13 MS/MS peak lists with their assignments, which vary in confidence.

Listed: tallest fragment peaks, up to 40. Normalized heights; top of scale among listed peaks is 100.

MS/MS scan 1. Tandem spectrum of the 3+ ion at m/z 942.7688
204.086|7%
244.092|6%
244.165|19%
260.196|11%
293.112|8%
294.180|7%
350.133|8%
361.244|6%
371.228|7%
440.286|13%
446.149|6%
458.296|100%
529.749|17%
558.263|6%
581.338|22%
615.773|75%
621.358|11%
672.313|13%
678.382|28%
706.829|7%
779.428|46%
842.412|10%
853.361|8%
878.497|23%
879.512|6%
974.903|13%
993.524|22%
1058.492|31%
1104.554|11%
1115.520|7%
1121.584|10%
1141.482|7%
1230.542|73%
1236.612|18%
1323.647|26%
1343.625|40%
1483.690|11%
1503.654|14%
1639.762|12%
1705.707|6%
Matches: not identified
Neutral mass: 2825.285 Da

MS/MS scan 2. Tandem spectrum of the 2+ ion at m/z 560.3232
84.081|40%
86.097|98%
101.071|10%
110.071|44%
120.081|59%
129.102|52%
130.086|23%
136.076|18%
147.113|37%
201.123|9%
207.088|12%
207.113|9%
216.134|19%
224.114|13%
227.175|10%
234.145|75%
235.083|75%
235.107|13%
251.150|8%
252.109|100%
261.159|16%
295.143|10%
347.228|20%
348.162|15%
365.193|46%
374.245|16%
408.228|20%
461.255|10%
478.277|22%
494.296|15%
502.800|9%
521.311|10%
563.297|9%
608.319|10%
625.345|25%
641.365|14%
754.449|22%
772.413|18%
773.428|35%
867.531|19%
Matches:
1) NHLLFFISK with an M+1 precursor, probability 0.99
PTMs: none
Explained intensity: 90%
Neutral mass: 1118.632 Da (M+1 peak)
Peak annotations: 84.081 immonium K-NH3 | 86.097 immonium L/I | 110.071 immonium H | 120.081 immonium F | 129.102 y1-H2O+ | 130.086 y1-NH3+ | 147.113 y1+ | 201.123 int. IS | 216.134 y2-H2O+ | 224.114 a2+ | 227.175 int. LL | 234.145 y2+ | 235.083 b2-NH3+ | 251.150 int. HL | 252.109 b2+ | 261.159 int. LF | 295.143 int. FF | 347.228 y3+ | 348.162 b3-NH3+ | 365.193 b3+ | 374.245 int. LLF | 408.228 int. LFF | 461.255 b4-NH3+ | 478.277 b4+ | 494.296 y4+ | 502.800 y8++ | 521.311 int. LLFF | 608.319 b5-NH3+ | 625.345 b5+ | 641.365 y5+ | 754.449 y6+ | 772.413 b6+ | 867.531 y7+

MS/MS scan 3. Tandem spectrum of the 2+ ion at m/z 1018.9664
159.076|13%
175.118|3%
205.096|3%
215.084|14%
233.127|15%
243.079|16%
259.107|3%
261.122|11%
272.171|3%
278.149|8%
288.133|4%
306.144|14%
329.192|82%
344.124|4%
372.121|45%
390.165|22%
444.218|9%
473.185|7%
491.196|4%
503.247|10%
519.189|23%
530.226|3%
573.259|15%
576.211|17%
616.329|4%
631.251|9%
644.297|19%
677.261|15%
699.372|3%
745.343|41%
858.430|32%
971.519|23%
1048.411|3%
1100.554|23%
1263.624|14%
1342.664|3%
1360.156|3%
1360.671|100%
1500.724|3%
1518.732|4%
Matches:
1) C(+39.99)VEFGTPYELLTAEDGPR, probability 0.75
Neutral mass: 2035.918 Da
Peak annotations: 159.076 int. GT | 175.118 y1+ | 205.096 int. FG | 215.084 a2+ | 233.127 int. PY-CO | 243.079 b2+ | 261.122 int. PY | 272.171 y2+ | 288.133 int. FGT-H2O | 306.144 int. FGT | 329.192 y3+ | 344.124 a3+ | 372.121 b3+ | 390.165 int. PYE | 444.218 y4+ | 491.196 a4+ | 503.247 int. PYEL | 519.189 b4+ | 573.259 y5+ | 576.211 b5+ | 616.329 int. PYELL | 644.297 y6+ | 677.261 b6+ | 745.343 y7+ | 858.430 y8+ | 971.519 y9+ | 1048.411 b9-H2O+ | 1100.554 y10+ | 1263.624 y11+ | 1342.664 y12-H2O+ | 1360.671 y12+ | 1500.724 y14-H2O+ | 1518.732 y14+

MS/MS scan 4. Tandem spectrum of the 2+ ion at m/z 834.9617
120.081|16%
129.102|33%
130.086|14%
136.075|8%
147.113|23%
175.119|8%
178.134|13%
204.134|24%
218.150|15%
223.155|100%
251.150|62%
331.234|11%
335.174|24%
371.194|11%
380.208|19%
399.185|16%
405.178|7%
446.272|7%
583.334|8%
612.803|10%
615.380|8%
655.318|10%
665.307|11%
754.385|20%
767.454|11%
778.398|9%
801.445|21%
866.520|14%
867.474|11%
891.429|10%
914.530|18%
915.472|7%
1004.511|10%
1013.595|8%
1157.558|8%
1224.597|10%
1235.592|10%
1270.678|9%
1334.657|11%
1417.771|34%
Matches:
1) HIFEQVIGENGLLAK with an M+1 precursor, probability 0.99
PTMs: none
Explained intensity: 66%
Neutral mass: 1667.909 Da (M+1 peak)
Peak annotations: 120.081 immonium F | 129.102 y1-H2O+ | 130.086 y1-NH3+ | 147.113 y1+ | 218.150 y2+ | 223.155 a2+ | 251.150 b2+ | 331.234 y3+ | 380.208 b3-H2O+ | 405.178 int. FEQ | 612.803 b11++ | 615.380 y6+ | 655.318 b5+ | 754.385 b6+ | 801.445 y8+ | 867.474 b7+ | 914.530 y9+ | 1013.595 y10+ | 1224.597 b11+ | 1417.771 y13+

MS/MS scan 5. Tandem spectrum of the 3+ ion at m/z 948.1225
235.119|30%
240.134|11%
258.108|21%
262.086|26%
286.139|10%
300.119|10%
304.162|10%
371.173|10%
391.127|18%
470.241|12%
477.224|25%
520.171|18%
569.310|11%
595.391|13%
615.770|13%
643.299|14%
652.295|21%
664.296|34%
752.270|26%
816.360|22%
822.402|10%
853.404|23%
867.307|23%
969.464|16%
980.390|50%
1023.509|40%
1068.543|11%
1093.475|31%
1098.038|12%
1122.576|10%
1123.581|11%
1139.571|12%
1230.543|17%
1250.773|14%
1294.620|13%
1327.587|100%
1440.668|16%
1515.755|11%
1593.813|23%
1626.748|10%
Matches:
1) TC(+57.02)EEKPLC(+57.02)VVSVLPHILDC(+57.02)DAAC(+57.02)R, probability 0.90
PTMs: carbamidomethylation on C2, carbamidomethylation on C8, carbamidomethylation on C19 and carbamidomethylation on C23
Explained intensity: 67%
Neutral mass: 2841.346 Da
Peptide ends: one end was not made by the enzyme
Peak annotations: 235.119 int. PH | 258.108 int. DAA | 262.086 b2+ | 371.173 int. PLC(+57.02) | 391.127 b3+ | 470.241 int. PLC(+57.02)V | 477.224 y4+ | 520.171 b4+ | 569.310 int. PLC(+57.02)VV | 615.770 y10++ | 643.299 b11-H2O++ | 652.295 b11++ | 664.296 y11++ | 752.270 y6+ | 867.307 y7+ | 980.390 y8+ | 1093.475 y9+ | 1098.038 y19++ | 1230.543 y10+ | 1327.587 y11+ | 1440.668 y12+ | 1515.755 b13+

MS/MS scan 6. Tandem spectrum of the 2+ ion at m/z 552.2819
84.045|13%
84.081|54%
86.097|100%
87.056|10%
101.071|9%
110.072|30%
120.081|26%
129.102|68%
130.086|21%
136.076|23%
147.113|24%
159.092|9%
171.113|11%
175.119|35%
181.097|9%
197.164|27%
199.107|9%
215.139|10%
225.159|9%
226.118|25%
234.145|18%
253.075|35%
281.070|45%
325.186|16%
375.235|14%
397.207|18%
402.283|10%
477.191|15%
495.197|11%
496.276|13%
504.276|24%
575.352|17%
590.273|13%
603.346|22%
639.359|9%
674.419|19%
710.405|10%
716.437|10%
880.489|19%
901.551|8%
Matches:
1) C(+39.99)HLTLVYSK, probability 0.75
Neutral mass: 1102.549 Da
Peak annotations: 84.081 immonium K-NH3 | 86.097 immonium L/I | 110.072 immonium H | 129.102 y1-H2O+ | 130.086 y1-NH3+ | 136.076 immonium Y | 147.113 y1+ | 215.139 int. LT | 234.145 y2+ | 253.075 a2+ | 281.070 b2+ | 397.207 y3+ | 477.191 b4-H2O+ | 495.197 b4+ | 496.276 y4+ | 590.273 b5-H2O+ | 710.405 y6+

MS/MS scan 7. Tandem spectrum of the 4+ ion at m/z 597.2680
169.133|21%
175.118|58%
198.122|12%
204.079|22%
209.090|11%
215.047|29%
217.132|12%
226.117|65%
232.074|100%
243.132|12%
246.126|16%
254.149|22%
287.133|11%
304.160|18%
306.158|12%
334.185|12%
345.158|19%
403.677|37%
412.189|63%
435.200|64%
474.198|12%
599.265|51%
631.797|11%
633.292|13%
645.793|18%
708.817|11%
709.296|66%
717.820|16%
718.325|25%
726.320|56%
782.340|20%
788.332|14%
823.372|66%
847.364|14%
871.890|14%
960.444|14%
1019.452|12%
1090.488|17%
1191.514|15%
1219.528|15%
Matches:
1) AC(+57.02)IEAGTHHVDISGEAHYMER with an M+3 precursor, probability 0.90
PTMs: carbamidomethylation on C2
Explained intensity: 29%
Neutral mass: 2385.043 Da (M+3 peak)
Peak annotations: 175.118 y1+ | 204.079 a2+ | 232.074 b2+ | 287.133 y2-NH3+ | 304.160 y2+ | 345.158 b3+ | 435.200 y3+ | 474.198 b4+ | 1191.514 b11+

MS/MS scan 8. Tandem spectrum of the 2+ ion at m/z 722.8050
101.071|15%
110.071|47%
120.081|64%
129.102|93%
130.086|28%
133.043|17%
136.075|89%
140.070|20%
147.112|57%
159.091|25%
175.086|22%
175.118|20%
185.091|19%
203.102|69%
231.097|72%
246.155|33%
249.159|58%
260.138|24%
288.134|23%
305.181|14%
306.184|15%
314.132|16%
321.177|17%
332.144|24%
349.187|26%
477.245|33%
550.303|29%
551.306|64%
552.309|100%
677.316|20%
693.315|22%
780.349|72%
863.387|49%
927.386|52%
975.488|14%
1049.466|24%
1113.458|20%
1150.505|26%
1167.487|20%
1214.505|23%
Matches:
1) TETWM(+15.99)SSEGAW(+15.99)K, probability 0.90
PTMs: oxidation on M5 and oxidation on W11
Explained intensity: 50%
Neutral mass: 1443.595 Da
Peak annotations: 129.102 y1-H2O+ | 130.086 y1-NH3+ | 147.112 y1+ | 159.091 immonium W | 203.102 a2+ | 231.097 b2+ | 314.132 b3-H2O+ | 332.144 b3+ | 349.187 y2+ | 477.245 y4+ | 693.315 y6+ | 780.349 y7+ | 863.387 y8-CH4SO+ | 927.386 y8+ | 1049.466 y9-CH4SO+ | 1113.458 y9+ | 1150.505 y10-CH4SO+ | 1214.505 y10+

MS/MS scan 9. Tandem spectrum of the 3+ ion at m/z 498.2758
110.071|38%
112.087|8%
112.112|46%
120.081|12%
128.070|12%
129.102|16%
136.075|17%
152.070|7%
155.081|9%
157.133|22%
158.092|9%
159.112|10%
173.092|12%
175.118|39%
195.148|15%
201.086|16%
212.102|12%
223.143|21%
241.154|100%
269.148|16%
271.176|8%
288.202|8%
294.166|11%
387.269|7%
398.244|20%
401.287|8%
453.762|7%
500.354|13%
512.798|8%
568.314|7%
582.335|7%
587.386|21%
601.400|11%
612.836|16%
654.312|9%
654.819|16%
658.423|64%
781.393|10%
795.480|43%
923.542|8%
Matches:
1) (+26.02)-EIAETQHGTIVIR, probability 0.90
PTMs: an acetaldehyde adduct on the N-terminus
Explained intensity: 64%
Neutral mass: 1491.806 Da
Peak annotations: 110.071 immonium H | 112.087 immonium R-NH3 | 128.070 a1+ | 158.092 y1-NH3+ | 173.092 int. AE-CO | 175.118 y1+ | 201.086 int. AE | 241.154 a2+ | 269.148 b2+ | 271.176 y2-NH3+ | 288.202 y2+ | 387.269 y3+ | 398.244 y7++ | 453.762 y8-NH3++ | 500.354 y4+ | 512.798 y9++ | 568.314 y10-H2O++ | 601.400 y5+ | 612.836 y11++ | 658.423 y6+ | 795.480 y7+ | 923.542 y8+

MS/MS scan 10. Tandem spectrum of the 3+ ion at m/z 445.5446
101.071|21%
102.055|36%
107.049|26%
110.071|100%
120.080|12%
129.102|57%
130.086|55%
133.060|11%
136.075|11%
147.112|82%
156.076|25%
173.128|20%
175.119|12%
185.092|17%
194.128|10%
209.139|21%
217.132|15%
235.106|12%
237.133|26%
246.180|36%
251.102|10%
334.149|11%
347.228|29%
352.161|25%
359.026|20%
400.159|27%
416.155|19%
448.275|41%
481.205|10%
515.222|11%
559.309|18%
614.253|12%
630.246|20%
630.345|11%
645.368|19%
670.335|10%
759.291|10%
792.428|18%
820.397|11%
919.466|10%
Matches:
1) DFH(+15.99)VDEQTTVK, probability 0.70
Neutral mass: 1333.612 Da
Peak annotations: 101.071 immonium Q | 102.055 immonium E | 110.071 immonium H | 120.080 immonium F | 129.102 y1-H2O+ | 130.086 y1-NH3+ | 147.112 y1+ | 235.106 a2+ | 246.180 y2+ | 347.228 y3+ | 416.155 b3+ | 448.275 y4+ | 515.222 b4+ | 559.309 y5-NH3+ | 630.246 b5+ | 759.291 b6+ | 820.397 y7+ | 919.466 y8+

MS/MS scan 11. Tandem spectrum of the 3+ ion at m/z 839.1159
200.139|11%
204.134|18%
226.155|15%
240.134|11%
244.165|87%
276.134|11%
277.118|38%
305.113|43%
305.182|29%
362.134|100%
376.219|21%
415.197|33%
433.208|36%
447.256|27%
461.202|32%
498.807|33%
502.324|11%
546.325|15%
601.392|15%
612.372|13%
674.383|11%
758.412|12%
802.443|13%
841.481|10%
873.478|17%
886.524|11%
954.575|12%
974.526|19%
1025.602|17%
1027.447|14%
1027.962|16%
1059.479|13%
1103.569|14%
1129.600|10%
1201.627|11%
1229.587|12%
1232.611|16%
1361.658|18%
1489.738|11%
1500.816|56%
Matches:
1) KQELLQTIAKEEETAQQVAATGK with an M+1 precursor, probability 0.99
PTMs: none
Explained intensity: 32%
Neutral mass: 2514.326 Da (M+1 peak)
Peak annotations: 204.134 y2+ | 240.134 b2-NH3+ | 305.182 y3+ | 376.219 y4+ | 447.256 y5+ | 546.325 y6+ | 612.372 b5+ | 674.383 y7+ | 802.443 y8+ | 841.481 b7+ | 873.478 y9+ | 974.526 y10+ | 1025.602 b9+ | 1103.569 y11+ | 1129.600 y21++ | 1232.611 y12+ | 1361.658 y13+ | 1489.738 y14+

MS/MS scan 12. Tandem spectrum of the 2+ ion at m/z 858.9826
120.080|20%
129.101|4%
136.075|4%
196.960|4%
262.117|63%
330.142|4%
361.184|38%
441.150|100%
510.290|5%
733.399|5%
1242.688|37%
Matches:
1) FNVIPILADILSDSAK with an M+1 precursor, probability 0.90
PTMs: none
Explained intensity: 61%
Neutral mass: 1715.951 Da (M+1 peak)
Peak annotations: 120.080 immonium F | 129.101 y1-H2O+ | 262.117 b2+ | 361.184 b3+ | 510.290 int. PILAD | 733.399 y7+ | 1242.688 y12+

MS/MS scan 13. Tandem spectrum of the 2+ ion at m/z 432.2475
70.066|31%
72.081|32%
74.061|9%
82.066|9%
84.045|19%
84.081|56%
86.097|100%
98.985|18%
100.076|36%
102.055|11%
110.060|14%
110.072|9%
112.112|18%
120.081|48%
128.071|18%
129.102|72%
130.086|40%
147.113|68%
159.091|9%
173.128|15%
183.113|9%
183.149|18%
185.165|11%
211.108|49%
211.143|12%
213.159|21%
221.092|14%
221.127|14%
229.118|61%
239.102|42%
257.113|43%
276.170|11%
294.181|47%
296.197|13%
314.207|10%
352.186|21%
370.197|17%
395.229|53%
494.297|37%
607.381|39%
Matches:
1) (+26.02)-ETLVTFK, probability 0.85
PTMs: an acetaldehyde adduct on the N-terminus
Explained intensity: 77%
Neutral mass: 862.480 Da
Peak annotations: 72.081 immonium V | 74.061 immonium T | 84.045 immonium E-H2O | 84.081 immonium K-NH3 | 86.097 immonium L/I | 102.055 immonium E | 120.081 immonium F | 128.071 a1+ | 129.102 y1-H2O+ | 130.086 y1-NH3+ | 147.113 y1+ | 185.165 int. LV-CO | 213.159 int. LV | 229.118 a2+ | 239.102 b2-H2O+ | 257.113 b2+ | 276.170 y2-H2O+ | 294.181 y2+ | 296.197 int. TLV-H2O | 314.207 int. TLV | 352.186 b3-H2O+ | 370.197 b3+ | 395.229 y3+ | 494.297 y4+ | 607.381 y5+

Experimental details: Species listed for the study: Aedes aegypti and Dengue virus. Enzyme used for proteolysis: trypsin.